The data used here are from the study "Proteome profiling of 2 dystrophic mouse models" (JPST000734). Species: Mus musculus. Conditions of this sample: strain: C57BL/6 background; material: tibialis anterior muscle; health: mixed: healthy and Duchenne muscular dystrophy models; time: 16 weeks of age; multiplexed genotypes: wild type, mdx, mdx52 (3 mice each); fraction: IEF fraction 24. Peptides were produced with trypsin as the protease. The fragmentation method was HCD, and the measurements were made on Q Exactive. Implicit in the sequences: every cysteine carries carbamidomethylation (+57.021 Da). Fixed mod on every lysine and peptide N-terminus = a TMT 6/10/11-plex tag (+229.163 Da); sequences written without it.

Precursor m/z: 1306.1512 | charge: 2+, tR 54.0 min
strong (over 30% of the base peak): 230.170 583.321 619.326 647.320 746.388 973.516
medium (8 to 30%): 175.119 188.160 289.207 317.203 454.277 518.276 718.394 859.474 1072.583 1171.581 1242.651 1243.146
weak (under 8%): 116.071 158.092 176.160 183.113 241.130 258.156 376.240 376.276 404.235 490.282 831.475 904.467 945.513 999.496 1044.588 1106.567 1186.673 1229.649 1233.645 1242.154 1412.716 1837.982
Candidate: SSNEVLNVIQGNTTVDELM[Oxidation]M[Oxidation]R
Estimated confidence: 0.90
Modified residues: oxidation on M19 and oxidation on M20; Molecular formula: C104[13C]4H184N29[15N]O40S2; Precursor mass error: +1.8 ppm; Share of listed intensity explained: 74%; Backbone bonds with an ion: 9 of 20; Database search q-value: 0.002; Measured neutral mass: 2610.288 Da; Residues whose order the peaks leave open: I9-M20
Assigned peaks:
y1+	175.119
b1+	317.203
b2+	404.235
b3+	518.276
b4+	647.320
b5+	746.388
b6+	859.474
b7+	973.516
b8+	1072.583
y1-NH3+	158.092
y2-CH4SO+	258.156
a1+	289.207
a2+	376.240
a3+	490.282
a4+	619.326
a5+	718.394
a6+	831.475
a8+	1044.588
whole tag	230.170